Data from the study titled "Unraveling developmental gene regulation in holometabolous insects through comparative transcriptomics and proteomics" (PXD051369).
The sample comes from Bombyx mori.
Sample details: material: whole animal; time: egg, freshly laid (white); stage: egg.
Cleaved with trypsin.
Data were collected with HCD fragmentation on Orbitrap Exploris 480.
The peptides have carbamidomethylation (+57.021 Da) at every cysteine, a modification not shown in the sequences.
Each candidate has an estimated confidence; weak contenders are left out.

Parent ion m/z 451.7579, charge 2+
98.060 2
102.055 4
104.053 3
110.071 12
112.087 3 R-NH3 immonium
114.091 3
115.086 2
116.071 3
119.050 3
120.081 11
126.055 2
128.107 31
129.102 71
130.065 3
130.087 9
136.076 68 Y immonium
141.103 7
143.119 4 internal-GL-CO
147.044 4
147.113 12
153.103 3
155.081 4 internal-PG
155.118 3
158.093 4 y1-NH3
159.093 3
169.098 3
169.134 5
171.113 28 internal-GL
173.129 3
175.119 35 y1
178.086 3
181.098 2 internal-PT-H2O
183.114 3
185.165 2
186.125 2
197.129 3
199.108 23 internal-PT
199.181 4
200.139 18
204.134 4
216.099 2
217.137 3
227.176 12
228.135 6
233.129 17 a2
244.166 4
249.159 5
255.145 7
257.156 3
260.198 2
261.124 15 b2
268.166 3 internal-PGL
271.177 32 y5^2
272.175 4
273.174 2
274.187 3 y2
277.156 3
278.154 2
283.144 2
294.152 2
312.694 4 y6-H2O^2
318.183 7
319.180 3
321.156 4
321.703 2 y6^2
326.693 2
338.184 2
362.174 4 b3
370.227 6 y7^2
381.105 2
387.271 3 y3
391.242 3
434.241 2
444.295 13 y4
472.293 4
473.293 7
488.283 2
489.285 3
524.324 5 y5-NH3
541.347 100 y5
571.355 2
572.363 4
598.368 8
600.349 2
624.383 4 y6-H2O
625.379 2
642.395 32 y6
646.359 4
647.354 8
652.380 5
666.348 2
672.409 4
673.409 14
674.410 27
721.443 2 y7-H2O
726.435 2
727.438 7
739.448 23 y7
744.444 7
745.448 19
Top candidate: YPTPGLVR (99%)
Modified residues: none | Theoretical neutral mass: 901.5022 Da | Explained intensity: 49% | Cleavages seen: 7 of 7 | Neutral mass: 901.501 Da | Order taken from the database: none